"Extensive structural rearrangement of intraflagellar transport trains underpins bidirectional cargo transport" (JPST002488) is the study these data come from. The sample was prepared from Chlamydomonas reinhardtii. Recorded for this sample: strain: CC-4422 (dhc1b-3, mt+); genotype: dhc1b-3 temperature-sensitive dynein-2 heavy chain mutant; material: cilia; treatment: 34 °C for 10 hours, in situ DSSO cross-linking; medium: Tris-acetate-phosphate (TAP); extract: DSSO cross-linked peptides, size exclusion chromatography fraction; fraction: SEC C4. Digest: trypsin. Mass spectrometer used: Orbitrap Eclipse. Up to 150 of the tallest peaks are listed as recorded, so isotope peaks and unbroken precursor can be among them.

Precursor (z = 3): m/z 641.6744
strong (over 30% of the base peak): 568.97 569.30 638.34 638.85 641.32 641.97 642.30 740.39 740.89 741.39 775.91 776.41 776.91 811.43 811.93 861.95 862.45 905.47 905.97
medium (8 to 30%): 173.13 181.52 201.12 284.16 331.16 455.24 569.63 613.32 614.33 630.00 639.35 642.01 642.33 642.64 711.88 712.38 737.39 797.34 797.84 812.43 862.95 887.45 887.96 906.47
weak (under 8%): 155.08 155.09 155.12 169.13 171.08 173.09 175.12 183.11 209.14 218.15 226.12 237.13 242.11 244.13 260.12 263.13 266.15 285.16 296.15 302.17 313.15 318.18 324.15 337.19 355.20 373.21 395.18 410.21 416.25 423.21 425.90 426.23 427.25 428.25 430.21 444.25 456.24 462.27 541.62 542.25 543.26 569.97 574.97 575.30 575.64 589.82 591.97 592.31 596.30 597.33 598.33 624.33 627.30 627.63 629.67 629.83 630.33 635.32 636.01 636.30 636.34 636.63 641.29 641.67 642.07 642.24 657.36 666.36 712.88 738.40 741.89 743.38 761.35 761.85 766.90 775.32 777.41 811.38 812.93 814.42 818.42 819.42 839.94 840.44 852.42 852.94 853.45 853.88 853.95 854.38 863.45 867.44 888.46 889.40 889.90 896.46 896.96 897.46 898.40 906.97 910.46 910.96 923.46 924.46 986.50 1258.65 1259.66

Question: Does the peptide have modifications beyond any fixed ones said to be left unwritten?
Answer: No reportable modification.

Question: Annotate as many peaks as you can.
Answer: 175.12 y1 +R, 462.27 y4 +SLS, 666.36 y6 +GF, 737.39 y7 +A, 852.42 y8 +D, 923.46 y9 +A, 589.82 y11(2+) +VR, 638.34 y12(2+) +P, 711.88 y13(2+) +F, 740.39 y14(2+) +G, 775.91 y15(2+) +A, 811.43 y16(2+) +A, 861.95 y17(2+) +T, 574.97 y17(3+), 905.47 y18(2+) +S, 201.12 b2 +IS, 302.17 b3 +T, 373.21 b4 +A, 444.25 b5 +A, 1258.65 y12-17, 629.83 y12-17(2+), 766.90 y15-18(2+), 852.94 y17-18(2+), 896.46 y18-18(2+), 183.11 b2-18, 284.16 b3-18, 355.20 b4-18, 426.23 b5-18, 173.13 a2, 416.25 a5, 641.67 prec(3+), 155.08 int. TA-18, 173.09 int. TA, 226.12 int. TAA-18, 242.11 int. STA-18, 244.13 int. TAA, 260.12 int. STA, 331.16 int. STAA, 285.16 b3-18 iso1, 575.30 y17(3+) iso1, 575.64 y17(3+) iso2, 638.85 y12(2+) iso1, 639.35 y12(2+) iso2, 642.01 prec(3+) iso1, 712.38 y13(2+) iso1, 712.88 y13(2+) iso2, 738.40 y7 iso1, 740.89 y14(2+) iso1, 741.39 y14(2+) iso2, 741.89 y14(2+) iso3, 776.41 y15(2+) iso1, 776.91 y15(2+) iso2, 777.41 y15(2+) iso3, 811.93 y16(2+) iso1, 812.43 y16(2+) iso2, 812.93 y16(2+) iso3, 853.45 y17-18(2+) iso1, 853.95 y17-18(2+) iso2, 862.45 y17(2+) iso1, 862.95 y17(2+) iso2, 863.45 y17(2+) iso3, 896.96 y18-18(2+) iso1, 897.46 y18-18(2+) iso2, 905.97 y18(2+) iso1, 906.47 y18(2+) iso2, 906.97 y18(2+) iso3, 924.46 y9 iso1, 1259.66 y12-17 iso1

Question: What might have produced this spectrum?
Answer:
#1 ISTAAGFPVRADAGFSLSR - confident